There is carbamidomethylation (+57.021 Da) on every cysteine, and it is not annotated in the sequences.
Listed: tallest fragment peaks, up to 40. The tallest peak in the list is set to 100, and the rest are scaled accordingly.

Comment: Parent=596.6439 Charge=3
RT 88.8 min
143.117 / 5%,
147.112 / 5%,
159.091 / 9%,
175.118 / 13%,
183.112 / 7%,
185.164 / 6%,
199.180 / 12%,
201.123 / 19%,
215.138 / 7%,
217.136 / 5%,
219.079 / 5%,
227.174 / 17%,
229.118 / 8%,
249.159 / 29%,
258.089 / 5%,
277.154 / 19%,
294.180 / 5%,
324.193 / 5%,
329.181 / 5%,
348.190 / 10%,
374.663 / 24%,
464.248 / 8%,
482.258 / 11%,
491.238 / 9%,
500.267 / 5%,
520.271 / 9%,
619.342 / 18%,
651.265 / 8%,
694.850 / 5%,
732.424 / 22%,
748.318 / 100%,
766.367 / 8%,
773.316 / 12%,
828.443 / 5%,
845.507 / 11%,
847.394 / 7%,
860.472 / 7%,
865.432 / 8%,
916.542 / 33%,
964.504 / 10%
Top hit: EVLSALSQLVPCVGCR [confident]
PTMs: only the fixed ones | Molecular formula: C75H130N22O24S2 | Calculated mass: 1786.9070 Da | Error: +1.6 ppm | Explained intensity: 43% | Backbone bonds with an ion: 8 of 15 | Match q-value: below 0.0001 | Neutral mass: 1786.910 Da | Order not shown by the fragments: E1-V2, L3-A5, L6-Q8, V13-C15
What each peak is: 748.318 = y6+; 374.663 = y6++; 201.123 = a2+; 175.118 = y1+; 482.258 = b5-H2O+; 491.238 = y4+; 651.265 = y5+; 229.118 = b2+; 847.394 = y7+; 500.267 = b5+; 258.089 = internal PC; 828.443 = b8+; 329.181 = internal LSQ; 324.193 = b3-H2O+

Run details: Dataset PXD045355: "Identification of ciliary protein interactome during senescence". Taxonomy: Homo sapiens. Proteins were digested with trypsin. Instrument: Q Exactive.